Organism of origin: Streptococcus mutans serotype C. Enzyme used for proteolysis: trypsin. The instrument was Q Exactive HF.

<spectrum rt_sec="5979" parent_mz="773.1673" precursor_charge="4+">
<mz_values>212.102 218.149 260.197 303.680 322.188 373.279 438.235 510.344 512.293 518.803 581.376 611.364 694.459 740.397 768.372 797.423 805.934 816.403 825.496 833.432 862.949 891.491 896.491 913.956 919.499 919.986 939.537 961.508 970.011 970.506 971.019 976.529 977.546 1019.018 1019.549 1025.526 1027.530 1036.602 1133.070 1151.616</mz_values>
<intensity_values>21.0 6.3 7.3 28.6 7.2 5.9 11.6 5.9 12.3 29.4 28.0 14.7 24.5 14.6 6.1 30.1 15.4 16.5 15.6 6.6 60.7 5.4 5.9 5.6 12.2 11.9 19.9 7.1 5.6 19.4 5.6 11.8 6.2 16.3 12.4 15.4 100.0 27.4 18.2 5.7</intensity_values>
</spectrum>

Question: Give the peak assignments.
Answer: 212.102 int(PN) | 260.197 y2 | 322.188 int(LAH) | 373.279 y3 | 510.344 y4 | 512.293 b4 | 518.803 y9²⁺ | 581.376 y5 | 611.364 b5 | 694.459 y6 | 740.397 b6 | 797.423 b7 | 825.496 y7 | 862.949 b15²⁺ | 896.491 b8 | 919.499 b16²⁺ | 939.537 y8 | 961.508 b17-NH3²⁺ | 970.011 b17²⁺ | 1019.018 b18-NH3²⁺ | 1025.526 b9 | 1027.530 b18²⁺ | 1036.602 y9 | 1133.070 b20²⁺ | 1151.616 y10

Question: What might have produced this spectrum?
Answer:
- RIQNVEGVEVTRIN[Deamidated]DLTDPNMLAHLLK, probability 90%

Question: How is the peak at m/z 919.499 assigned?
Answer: Identity of m/z 919.499: b16²⁺ - the first 16 residues (RIQNVEGVEVTRINDL), charge 2+.

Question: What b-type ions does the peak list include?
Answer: b4, b5, b6, b7, b8, b9, b15, b16, b17, b18 and b20.

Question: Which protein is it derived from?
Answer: Glyceraldehyde-3-phosphate dehydrogenase (gapC, Q8DVV3), residues 20 to 46.

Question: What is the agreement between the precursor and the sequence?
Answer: Computed m/z 773.1658, giving +2.0 ppm error.